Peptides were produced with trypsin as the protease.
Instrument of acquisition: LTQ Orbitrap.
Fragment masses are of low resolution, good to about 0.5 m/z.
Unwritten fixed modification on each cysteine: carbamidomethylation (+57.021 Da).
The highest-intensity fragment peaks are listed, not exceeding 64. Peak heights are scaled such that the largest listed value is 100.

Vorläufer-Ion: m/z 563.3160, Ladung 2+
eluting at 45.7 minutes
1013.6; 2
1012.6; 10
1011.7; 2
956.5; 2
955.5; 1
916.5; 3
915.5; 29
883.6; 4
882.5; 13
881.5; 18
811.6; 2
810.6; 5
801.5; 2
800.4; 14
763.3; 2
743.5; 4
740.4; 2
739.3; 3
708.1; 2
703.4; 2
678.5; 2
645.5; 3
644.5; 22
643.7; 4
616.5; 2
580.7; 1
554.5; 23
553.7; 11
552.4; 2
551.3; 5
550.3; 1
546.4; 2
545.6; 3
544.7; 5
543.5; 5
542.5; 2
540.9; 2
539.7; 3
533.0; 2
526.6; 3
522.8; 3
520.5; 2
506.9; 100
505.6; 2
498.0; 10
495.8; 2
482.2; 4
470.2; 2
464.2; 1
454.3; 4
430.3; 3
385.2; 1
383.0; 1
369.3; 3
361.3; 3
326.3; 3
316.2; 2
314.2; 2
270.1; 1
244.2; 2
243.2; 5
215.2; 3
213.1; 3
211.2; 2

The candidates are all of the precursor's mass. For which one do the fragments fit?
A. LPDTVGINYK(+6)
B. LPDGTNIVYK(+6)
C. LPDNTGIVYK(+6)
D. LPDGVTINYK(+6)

Option D: LPDGVTINYK(+6).

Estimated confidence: very strong
Assignments: 506.9 y9^2+; 915.5 y8; 554.5 p-H2O^2+; 644.5 y5; 800.4 y7; 498.0 y9-H2O^2+; 1012.6 y9; 810.6 b8; 543.5 y4; 482.2 b5; 743.5 y6; 454.3 a5; 645.5 y5 isotope; 430.3 y3; 326.3 b3; 916.5 y8 isotope; 811.6 b8 isotope; 801.5 y7 isotope; 1013.6 y9 isotope